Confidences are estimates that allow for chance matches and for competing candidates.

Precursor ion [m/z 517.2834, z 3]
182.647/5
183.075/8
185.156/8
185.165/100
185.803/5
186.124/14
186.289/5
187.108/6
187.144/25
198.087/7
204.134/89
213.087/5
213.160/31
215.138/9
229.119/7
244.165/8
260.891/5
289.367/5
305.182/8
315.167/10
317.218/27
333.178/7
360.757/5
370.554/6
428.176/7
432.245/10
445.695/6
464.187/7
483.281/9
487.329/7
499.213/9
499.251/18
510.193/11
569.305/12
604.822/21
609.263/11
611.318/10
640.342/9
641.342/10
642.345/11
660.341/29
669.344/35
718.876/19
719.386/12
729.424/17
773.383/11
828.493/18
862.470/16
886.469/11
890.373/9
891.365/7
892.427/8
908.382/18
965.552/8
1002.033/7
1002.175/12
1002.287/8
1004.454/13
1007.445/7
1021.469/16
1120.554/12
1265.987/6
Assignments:
y2 +GK: 204.13
y3 +I: 317.22
y5 2+ +GL: 244.17
y7 +NQ: 729.42
y8 +V: 828.49
y9 +H: 965.55
y9 2+: 483.28
y11 2+ +GD: 569.31
y12 2+ +A: 604.82
y13 2+ +E: 669.34
y14 2+ +V: 718.88
b2 +IV: 213.16
y2-H2O: 186.12
y2-NH3: 187.11
y13-H2O 2+: 660.34
a2: 185.17
VE internal: 229.12
Matches: {"IVEAGDHVNQGLIGK": "confident"}
Mods: none
Elemental formula: C67H112N20O22
Protein: 2-desacetyl-2-hydroxyethyl bacteriochlorophyllide A dehydrogenase (bchC, Q8KCJ7)
Protein positions: 73-87
Organism: Chlorobaculum tepidum
Precursor neutral mass: 1548.828 Da
Stretches of unproven order: G5-D6, N9-Q10, G11-L12, G14-K15

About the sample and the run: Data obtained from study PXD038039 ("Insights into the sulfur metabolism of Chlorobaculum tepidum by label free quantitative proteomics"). Taxon: Chlorobaculum tepidum TLS. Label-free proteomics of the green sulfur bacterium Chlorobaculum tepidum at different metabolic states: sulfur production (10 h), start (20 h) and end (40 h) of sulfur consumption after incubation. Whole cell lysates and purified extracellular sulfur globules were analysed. Enzyme used for proteolysis: trypsin. Fragmentation was carried out by HCD.